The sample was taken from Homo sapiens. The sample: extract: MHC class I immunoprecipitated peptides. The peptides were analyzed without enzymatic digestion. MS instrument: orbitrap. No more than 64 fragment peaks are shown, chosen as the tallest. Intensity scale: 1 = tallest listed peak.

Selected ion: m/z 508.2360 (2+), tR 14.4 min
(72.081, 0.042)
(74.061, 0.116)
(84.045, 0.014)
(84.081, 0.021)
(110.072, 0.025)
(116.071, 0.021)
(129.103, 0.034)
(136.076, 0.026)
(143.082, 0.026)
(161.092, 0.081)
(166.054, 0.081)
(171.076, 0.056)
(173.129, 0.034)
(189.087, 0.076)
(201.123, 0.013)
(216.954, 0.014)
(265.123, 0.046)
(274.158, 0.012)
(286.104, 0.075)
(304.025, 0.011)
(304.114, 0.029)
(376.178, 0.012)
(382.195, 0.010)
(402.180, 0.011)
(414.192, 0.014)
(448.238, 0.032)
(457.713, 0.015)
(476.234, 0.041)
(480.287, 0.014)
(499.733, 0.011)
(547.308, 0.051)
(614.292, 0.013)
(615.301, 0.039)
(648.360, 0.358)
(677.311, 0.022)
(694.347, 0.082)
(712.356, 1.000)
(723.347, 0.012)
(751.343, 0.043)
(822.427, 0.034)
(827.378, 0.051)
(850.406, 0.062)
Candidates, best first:
- TSDPGRHVM(+15.99) | very high, 99%
Precursor error: +2.1 ppm | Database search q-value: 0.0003 | Protein's organism: Homo sapiens | Observed mass: 1014.457 Da | Order taken from the database: G5-R6
Marked peaks:
72.081: immonium V
74.061: a1
110.072: immonium H
161.092: a2
166.054: y1
171.076: b2-H2O
189.087: b2
201.123: y2-CH4SO
265.123: y2
286.104: b3-H2O
304.114: b3
376.178: b7++
382.195: y7-CH4SO++
402.180: y3
414.192: y7++
457.713: y8++
476.234: precursor-CH4SO++
547.308: int PGRHV
614.292: b6
615.301: y5
648.360: y6-CH4SO
712.356: y6
751.343: b7
822.427: a8
827.378: y7
850.406: b8